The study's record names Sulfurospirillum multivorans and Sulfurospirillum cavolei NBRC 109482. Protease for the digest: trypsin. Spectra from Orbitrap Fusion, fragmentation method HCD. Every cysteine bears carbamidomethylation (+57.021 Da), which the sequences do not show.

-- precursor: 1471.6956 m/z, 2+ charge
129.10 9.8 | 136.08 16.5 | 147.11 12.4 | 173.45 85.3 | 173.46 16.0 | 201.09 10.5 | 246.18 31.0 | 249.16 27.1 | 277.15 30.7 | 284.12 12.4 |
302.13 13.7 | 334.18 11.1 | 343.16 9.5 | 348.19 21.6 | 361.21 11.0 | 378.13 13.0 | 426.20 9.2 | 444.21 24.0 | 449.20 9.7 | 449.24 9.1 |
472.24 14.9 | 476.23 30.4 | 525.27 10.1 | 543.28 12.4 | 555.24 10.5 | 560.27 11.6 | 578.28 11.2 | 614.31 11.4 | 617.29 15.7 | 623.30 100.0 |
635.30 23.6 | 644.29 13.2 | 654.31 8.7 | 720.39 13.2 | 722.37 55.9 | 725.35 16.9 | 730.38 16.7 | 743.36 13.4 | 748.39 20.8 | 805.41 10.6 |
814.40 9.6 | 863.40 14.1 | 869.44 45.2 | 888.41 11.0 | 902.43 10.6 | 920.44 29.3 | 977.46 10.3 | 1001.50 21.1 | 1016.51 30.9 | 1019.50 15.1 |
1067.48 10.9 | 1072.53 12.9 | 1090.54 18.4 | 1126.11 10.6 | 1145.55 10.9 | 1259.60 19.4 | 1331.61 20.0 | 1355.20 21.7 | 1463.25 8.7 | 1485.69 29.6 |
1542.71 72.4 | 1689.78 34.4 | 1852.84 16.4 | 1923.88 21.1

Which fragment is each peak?
147.11 [y1 +K], 246.18 [y2 +V], 361.21 [y3 +D], 476.23 [y4 +D], 623.30 [y5 +F], 722.37 [y6 +V], 869.44 [y7 +F], 1016.51 [y8 +F], 1145.55 [y9 +E], 1259.60 [y10 +N], 1485.69 [y12 +PE], 1542.71 [y13 +G], 1689.78 [y14 +F], 1852.84 [y15 +Y], 1923.88 [y16 +A], 277.15 [b2 +YL], 348.19 [b3 +A], 578.28 [b5 +ET], 635.30 [b6 +G], 748.39 [b7 +L], 805.41 [b8 +G], 920.44 [b9 +D], 1019.50 [b10 +V], 1090.54 [b11 +A], 129.10 [y1-H2O], 560.27 [b5-H2O], 617.29 [b6-H2O], 730.38 [b7-H2O], 902.43 [b9-H2O], 1001.50 [b10-H2O], 1072.53 [b11-H2O], 249.16 [a2], 720.39 [a7], 201.09 [internal-AE], 284.12 [internal-GPE], 302.13 [internal-AET], 334.18 [internal-VAY], 343.16 [internal-GLGD], 378.13 [internal-FDD], 449.20 [internal-DVAY], 136.08 [imm Y]

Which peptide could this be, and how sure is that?
YLAETGLGDVAYFGPENEFFVFDDVK
Reliability: very high, 99%